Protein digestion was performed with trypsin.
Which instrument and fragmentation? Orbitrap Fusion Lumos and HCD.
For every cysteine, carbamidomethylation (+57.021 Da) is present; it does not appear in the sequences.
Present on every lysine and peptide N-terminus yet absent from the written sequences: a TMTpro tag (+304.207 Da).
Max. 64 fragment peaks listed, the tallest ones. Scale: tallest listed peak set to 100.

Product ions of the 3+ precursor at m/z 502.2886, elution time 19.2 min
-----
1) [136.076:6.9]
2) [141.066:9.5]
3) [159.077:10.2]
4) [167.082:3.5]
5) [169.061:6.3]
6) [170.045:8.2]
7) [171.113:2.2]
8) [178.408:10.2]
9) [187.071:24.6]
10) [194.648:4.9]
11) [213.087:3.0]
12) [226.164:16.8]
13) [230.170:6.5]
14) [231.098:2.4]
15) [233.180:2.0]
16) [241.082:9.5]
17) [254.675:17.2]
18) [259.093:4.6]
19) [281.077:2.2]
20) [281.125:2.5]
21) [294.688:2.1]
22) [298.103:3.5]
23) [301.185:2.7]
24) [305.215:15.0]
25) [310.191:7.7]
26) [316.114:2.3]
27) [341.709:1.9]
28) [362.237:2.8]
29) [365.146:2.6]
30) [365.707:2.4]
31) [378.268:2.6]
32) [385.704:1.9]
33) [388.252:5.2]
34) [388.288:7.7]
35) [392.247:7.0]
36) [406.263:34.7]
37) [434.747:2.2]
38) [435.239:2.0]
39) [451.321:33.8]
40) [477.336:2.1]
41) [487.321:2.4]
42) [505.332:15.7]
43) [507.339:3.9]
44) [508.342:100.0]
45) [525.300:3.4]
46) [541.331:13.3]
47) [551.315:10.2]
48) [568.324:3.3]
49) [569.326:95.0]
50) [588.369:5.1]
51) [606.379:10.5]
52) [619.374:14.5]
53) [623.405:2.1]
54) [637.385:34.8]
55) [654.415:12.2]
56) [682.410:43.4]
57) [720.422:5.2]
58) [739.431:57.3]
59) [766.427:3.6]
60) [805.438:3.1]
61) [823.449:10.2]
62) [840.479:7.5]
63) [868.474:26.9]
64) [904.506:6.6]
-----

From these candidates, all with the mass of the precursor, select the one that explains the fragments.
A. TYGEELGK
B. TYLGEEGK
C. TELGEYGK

B
Matched fragment ions of the b and y series: 6 for A, 12 for B and 5 for C.

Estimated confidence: very high, 99%
Fragment assignments:
  508.342 y2
  569.326 b2
  739.431 b4
  682.410 b3
  637.385 y3
  406.263 b1
  451.321 y1
  868.474 b5
  187.071 GE internal
  254.675 y2++
  226.164 y1++
  305.215 intact tag
  619.374 y3-H2O
  541.331 a2
  654.415 a3
  551.315 b2-H2O
  823.449 y5
  159.077 GE-CO internal
  241.082 EE-H2O internal
  310.191 y3-H2O++
  840.479 a5
  136.076 Y immonium
  169.061 GE-H2O internal
  259.093 EE internal
  766.427 y4
  298.103 GEE-H2O internal
  805.438 y5-H2O
  378.268 a1
  231.098 EE-CO internal
  316.114 GEE internal
  171.113 LG internal